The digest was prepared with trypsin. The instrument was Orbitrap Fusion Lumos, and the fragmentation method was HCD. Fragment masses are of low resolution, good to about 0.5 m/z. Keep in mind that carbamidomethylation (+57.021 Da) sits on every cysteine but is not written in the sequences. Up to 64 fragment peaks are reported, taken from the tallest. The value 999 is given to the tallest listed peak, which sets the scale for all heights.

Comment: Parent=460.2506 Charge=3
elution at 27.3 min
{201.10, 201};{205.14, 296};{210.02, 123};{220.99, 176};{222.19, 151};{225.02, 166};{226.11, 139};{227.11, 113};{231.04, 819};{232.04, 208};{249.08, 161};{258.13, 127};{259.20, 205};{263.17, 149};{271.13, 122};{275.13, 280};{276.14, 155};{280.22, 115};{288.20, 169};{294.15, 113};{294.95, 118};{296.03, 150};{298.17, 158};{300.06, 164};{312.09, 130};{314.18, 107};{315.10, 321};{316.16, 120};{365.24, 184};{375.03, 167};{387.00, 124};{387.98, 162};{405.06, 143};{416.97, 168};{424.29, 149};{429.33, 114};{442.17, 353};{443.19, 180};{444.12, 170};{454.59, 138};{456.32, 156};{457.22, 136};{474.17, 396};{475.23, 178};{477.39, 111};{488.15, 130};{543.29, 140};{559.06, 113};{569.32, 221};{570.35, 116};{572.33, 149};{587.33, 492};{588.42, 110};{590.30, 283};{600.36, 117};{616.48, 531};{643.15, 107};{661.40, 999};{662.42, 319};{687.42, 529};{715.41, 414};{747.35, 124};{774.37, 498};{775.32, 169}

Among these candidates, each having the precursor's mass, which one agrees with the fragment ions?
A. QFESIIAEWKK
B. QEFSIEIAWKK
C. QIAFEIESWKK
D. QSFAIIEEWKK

Option A: QFESIIAEWKK.

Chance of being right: 99%
Fragment matches: {"y5": 661.40, "y3++": 231.04, "y6": 774.37, "b4-H2O": 474.17, "y5 isotope": 662.42, "y4": 590.30, "y2": 275.13, "y6 isotope": 775.32, "b3": 405.06, "b2-H2O or y2-NH3": 258.13}